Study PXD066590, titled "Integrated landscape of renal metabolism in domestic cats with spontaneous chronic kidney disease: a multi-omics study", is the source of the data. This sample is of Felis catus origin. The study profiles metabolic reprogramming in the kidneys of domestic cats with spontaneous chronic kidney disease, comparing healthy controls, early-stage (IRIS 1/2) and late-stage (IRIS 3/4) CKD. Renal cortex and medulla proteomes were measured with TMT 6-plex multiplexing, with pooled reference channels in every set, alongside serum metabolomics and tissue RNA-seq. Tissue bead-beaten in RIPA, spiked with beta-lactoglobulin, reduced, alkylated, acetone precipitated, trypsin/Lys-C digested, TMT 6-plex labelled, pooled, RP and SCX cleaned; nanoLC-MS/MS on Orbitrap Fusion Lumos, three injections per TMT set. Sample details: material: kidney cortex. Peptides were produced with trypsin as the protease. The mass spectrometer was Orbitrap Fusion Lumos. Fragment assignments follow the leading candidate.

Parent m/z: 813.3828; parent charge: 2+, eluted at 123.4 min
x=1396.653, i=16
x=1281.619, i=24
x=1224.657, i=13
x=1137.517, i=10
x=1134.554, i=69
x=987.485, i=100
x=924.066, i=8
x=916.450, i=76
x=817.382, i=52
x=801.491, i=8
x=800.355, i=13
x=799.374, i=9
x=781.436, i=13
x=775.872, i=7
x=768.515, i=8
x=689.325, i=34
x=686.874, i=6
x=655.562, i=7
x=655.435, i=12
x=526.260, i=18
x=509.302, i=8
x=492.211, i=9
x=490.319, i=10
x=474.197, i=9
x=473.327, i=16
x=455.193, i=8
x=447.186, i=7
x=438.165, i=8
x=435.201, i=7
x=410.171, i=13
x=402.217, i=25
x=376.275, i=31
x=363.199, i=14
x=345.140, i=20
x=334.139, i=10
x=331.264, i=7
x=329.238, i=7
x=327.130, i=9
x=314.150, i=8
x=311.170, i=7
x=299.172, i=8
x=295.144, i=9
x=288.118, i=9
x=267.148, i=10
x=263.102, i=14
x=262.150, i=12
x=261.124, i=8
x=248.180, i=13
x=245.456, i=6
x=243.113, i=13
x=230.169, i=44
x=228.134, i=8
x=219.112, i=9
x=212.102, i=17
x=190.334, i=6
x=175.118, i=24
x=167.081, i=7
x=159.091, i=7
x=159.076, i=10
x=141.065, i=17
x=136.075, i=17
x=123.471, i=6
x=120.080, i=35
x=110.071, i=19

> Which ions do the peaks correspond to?
175.118 y1
262.150 y2
363.199 y3
526.260 y4
689.325 y5
817.382 y6
916.450 y7
987.485 y8
1134.554 y9
1281.619 y10
1396.653 y11
159.076 b2
345.140 b4
492.211 b5
799.374 y6-H2O
800.355 y6-NH3
775.872 y13-H2O^2+
141.065 b2-H2O
212.102 b3-H2O
327.130 b4-H2O
474.197 b5-H2O
219.112 internal FA
228.134 internal VQ
263.102 internal DF
267.148 internal FF-CO
288.118 internal TAD
295.144 internal FF
299.172 internal AVQ
334.139 internal ADF
410.171 internal DFF
455.193 internal QYY
120.080 Imm-F
136.075 Imm-Y

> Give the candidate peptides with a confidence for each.
GTADFFAVQYYTSR
ID confidence: 0.99

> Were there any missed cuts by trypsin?
It has none.

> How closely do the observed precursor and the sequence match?
A theoretical m/z of 813.3834 puts the error at -0.7 ppm.

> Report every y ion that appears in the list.
y1, y2, y3, y4, y5, y6, y7, y8, y9, y10 and y11.